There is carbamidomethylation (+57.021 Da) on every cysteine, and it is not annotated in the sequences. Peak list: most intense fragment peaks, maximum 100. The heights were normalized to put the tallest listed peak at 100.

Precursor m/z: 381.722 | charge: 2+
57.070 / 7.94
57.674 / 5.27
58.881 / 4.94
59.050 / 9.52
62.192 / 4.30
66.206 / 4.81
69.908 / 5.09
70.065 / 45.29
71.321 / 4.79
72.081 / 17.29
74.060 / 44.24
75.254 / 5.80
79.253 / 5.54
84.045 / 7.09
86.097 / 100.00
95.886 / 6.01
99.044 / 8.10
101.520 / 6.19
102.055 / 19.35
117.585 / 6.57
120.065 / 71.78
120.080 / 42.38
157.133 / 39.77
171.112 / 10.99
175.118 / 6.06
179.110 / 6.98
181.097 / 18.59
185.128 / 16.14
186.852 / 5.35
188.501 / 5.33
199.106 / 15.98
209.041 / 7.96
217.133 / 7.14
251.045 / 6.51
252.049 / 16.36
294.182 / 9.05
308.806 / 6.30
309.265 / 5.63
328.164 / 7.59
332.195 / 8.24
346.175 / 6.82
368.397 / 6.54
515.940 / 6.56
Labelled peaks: imm. P 70.065, imm. T 74.060, imm. L/I 86.097, y1-18 102.055, y1 120.065, imm. F 120.080, a2 157.133, internal-PT-28 171.112, internal-PT-18 181.097, b2 185.128, internal-PT 199.106, internal-FPT-18 328.164, b3 332.195, internal-FPT 346.175
What it could be:
1. ALFPTLT, probability 55%
Observed mass: 761.429 Da

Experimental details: The sample material stems from Nitrospira moscoviensis. Recorded for this sample: run type: fraction series; strain: M-1; genome: NZ_CP011801.1; material: cells; medium: NOB mineral salts medium with nitrite; setting: membrane bioreactor, steady state; extract: soluble protein fraction, high pH reversed-phase fractionated; fraction: high pH fraction 6. Cleaved with trypsin. Which instrument? Q Exactive.